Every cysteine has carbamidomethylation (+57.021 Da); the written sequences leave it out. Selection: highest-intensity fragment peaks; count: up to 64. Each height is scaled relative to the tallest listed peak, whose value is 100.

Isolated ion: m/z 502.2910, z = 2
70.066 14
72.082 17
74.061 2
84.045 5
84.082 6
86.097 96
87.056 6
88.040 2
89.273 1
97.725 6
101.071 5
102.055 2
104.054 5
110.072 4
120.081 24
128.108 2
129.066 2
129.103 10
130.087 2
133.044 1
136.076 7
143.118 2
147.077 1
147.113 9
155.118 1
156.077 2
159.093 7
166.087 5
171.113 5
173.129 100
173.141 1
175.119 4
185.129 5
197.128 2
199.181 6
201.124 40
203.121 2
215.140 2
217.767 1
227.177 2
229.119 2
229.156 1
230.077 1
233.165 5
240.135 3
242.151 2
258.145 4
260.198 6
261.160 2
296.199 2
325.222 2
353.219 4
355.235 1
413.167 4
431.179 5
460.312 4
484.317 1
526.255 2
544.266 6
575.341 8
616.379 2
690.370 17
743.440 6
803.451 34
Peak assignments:
- y1, 147.11
- y2, 260.20
- y4, 460.31
- y5, 575.34
- y6, 690.37
- y7, 803.45
- b2, 201.12
- b5, 544.27
- y1-18, 129.10
- y1-17, 130.09
- b3-18, 296.20
- b5-18, 526.26
- a2, 173.13
- int LL-28, 199.18
- int LL, 227.18
- int LD, 229.12
- int LDDS, 431.18
- immonium K-17, 84.08
- immonium L/I, 86.10
- immonium D, 88.04
Peptide: SLLDDSLIK (near certain)
PTMs: none | Formula: C44H78N10O16 | Theoretical neutral mass: 1002.5597 Da | Error: +7.7 ppm | Backbone bonds with an ion: 6 of 8 | Protein: 14-3-3 domain-containing protein (NEMVEDRAFT_v1g104509, A7S4S2) | Taxon: Nematostella vectensis | Cleavage: one end was not made by the enzyme

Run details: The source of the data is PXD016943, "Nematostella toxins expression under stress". The sample was taken from Nematostella vectensis. The sample: material: whole polyps (3 females pooled); strain: North Carolina population; treatment: control (20 °C, normal conditions). Proteins were subjected to digestion with trypsin. Note that the data were acquired on Q Exactive with HCD fragmentation.